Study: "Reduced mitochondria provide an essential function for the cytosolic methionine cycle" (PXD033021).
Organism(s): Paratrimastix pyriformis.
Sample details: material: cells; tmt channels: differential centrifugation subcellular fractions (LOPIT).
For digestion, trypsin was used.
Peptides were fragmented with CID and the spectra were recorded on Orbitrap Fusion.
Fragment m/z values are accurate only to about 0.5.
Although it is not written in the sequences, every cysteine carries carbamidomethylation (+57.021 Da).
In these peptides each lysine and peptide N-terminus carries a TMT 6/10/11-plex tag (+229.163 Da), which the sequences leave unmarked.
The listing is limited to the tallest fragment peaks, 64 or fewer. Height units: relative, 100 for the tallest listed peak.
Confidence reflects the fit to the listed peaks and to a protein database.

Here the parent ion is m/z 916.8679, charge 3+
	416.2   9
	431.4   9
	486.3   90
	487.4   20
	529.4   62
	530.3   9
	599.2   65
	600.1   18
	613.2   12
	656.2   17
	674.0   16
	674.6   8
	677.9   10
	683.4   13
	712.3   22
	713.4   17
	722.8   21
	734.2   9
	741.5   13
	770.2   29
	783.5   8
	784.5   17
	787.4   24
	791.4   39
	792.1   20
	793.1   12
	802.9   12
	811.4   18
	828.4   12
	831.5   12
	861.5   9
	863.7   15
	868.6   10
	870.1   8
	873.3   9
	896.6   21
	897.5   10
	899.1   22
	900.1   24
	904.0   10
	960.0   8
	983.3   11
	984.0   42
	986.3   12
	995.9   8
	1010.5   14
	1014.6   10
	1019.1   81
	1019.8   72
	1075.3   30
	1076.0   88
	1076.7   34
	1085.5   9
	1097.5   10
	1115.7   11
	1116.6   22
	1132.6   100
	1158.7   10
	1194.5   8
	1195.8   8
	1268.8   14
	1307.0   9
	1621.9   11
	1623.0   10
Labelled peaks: y4 = 486.3 | y5 +L = 599.2 | y6 +L = 712.3 | y7 +A = 783.5 | y8 +L = 896.6 | b2 +DA = 416.2 | b3 +L = 529.4 | b5 +PG = 683.4 | b6 +S = 770.2 | b8 +PF = 1014.6 | b9 +T = 1115.7 | b12++ +PAA = 677.9 | b14++ +QV = 791.4 | b18++ = 984.0 | b19++ +A = 1019.1 | b20++ +L = 1076.0 | b21++ +L = 1132.6 | b9-H2O = 1097.5 | b10-H2O = 1194.5 | b16-H2O++ = 861.5 | y4 isotope = 487.4 | b3 isotope = 530.3 | y5 isotope = 600.1 | y8 isotope = 897.5
Proposed peptide: DALPGSPFTPAAQVASILALLPLTR
ID confidence: 90%
Modifications: only the fixed ones; Elemental formula: C124[13C]4H211N30[15N]O35; Monoisotopic mass: 2747.5788 Da; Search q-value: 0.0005; Protein: Narbonolide/10-deoxymethynolide synthase PikA1 (PAPYR_8948, A0ABQ8U9J5); Position in protein: 255-279; Taxon: Paratrimastix pyriformis; Residues whose order the peaks leave open: D1-A2, P4-G5, P7-F8, P10-A12, Q13-V14, A15-I17, P22-R25